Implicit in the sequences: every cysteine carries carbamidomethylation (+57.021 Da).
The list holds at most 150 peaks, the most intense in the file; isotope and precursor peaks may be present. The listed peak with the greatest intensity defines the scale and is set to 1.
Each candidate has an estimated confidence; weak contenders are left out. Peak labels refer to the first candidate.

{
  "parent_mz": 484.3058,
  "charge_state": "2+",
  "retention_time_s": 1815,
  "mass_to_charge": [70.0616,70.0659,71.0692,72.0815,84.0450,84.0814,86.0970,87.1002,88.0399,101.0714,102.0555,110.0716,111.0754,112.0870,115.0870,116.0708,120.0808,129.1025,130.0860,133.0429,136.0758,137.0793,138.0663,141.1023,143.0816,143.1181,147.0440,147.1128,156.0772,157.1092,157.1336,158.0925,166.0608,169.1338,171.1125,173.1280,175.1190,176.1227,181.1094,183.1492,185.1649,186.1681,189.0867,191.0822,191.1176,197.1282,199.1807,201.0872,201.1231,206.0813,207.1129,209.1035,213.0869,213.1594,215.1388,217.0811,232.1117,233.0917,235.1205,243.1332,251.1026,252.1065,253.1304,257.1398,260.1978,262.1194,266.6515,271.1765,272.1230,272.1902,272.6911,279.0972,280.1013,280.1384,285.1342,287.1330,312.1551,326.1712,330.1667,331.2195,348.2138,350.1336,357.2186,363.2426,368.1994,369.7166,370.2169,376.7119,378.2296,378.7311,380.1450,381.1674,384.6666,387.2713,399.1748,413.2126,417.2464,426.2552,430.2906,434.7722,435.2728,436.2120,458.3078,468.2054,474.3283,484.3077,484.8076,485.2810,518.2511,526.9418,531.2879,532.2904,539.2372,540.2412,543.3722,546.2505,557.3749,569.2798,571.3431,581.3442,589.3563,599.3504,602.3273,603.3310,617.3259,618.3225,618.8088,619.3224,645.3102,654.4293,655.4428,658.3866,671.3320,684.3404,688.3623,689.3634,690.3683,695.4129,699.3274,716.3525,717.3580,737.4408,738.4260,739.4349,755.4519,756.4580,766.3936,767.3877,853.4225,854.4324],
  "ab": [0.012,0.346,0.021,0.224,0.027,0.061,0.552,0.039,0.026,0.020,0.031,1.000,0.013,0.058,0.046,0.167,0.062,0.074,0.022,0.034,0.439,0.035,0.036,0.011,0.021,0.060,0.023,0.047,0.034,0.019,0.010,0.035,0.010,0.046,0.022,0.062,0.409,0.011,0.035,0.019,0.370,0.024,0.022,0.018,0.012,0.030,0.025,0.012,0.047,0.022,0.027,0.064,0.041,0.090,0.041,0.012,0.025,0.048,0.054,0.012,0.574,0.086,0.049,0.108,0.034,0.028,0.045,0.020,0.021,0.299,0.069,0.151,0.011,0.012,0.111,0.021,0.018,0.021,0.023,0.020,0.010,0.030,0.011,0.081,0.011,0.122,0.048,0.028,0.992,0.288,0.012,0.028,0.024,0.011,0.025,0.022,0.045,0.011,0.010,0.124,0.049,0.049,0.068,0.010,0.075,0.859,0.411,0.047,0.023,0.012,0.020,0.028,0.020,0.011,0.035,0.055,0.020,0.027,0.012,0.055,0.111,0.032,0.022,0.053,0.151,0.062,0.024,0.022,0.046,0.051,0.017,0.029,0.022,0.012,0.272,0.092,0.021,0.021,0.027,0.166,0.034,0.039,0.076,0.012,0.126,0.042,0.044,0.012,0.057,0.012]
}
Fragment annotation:
imm. P 70.0659
imm. P isotope 71.0692
imm. V 72.0815
imm. L/I 86.0970
imm. L/I isotope 87.1002
imm. D 88.0399
imm. R-NH3 112.0870
y1-H2O 157.1092
y1-NH3 158.0925
y1 175.1190
y1 isotope 176.1227
a2 185.1649
a2 isotope 186.1681
b2 213.1594
y4^2 272.1902
y4^2 isotope 272.6911
int. LPD 326.1712
y2 331.2195
y6-NH3^2 369.7166
y6-NH3^2 isotope 370.2169
y6^2 378.2296
y6^2 isotope 378.7311
y7-NH3^2 426.2552
y3 430.2906
y7^2 434.7722
y7^2 isotope 435.2728
parent^2 484.3077
parent^2 isotope 484.8076
y4 543.3722
int. PDLVR 581.3442
y6-H2O 737.4408
y6-NH3 738.4260
y6-NH3 isotope 739.4349
y6 755.4519
y6 isotope 756.4580
ID: VLPDLVRR
Probability correct: 0.98
Modifications: none; Chemical formula: C43H78N14O11; Precursor mass error: -0.4 ppm; Species: Frankia alni
Likely also present: DYAAEIER (2+, m/z 483.73): b2 279.0972, b3 350.1336, y3 417.2464, y5 617.3259, y6 688.3623

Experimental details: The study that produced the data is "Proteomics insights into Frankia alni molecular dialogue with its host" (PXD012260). Origin (species): Frankia alni ACN14a. Protease: trypsin. What were the spectra measured on? Q Exactive.